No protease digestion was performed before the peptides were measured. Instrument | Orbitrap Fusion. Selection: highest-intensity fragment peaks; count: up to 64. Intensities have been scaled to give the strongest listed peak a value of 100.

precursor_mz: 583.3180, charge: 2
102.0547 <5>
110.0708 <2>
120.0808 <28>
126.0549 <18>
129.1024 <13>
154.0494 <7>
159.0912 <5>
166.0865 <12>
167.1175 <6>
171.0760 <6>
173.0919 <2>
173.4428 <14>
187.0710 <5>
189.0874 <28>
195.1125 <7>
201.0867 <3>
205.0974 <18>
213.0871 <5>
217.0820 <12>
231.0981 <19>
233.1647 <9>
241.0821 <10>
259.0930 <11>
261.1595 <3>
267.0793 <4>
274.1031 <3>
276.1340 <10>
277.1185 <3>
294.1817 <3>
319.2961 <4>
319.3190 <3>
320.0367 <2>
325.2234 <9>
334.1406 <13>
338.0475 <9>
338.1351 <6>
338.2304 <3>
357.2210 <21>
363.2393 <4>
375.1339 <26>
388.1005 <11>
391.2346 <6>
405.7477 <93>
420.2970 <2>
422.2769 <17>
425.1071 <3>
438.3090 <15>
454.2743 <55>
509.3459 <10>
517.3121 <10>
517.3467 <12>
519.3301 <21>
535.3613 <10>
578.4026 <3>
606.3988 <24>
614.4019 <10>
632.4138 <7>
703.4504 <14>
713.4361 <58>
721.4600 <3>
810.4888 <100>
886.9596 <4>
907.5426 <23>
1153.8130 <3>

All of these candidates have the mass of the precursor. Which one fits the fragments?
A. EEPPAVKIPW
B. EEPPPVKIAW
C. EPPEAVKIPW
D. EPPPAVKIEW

Best fit: B
Matches among the b and y ions: 8 for A, 10 for B, 3 for C and 2 for D.

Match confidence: 0.99
Annotation:
y1: 205.0974
y2: 276.1340
y4: 517.3121
y6: 713.4361
y6(2+): 357.2210
y7: 810.4888
y7(2+): 405.7477
y8: 907.5426
y8(2+): 454.2743
b2: 259.0930
b2-18: 241.0821
b3-18: 338.1351
a1: 102.0547
a2: 231.0981
internal-PP-28: 167.1175
internal-PP: 195.1125
internal-PPV: 294.1817
internal-PVK: 325.2234
internal-PPPV: 391.2346
internal-PPVK: 422.2769
internal-PVKI: 438.3090
internal-PVKIA: 509.3459
internal-PPPVK: 519.3301
internal-PPVKI: 535.3613
internal-PPVKIA: 606.3988
internal-PPPVKI: 632.4138
imm. W: 159.0912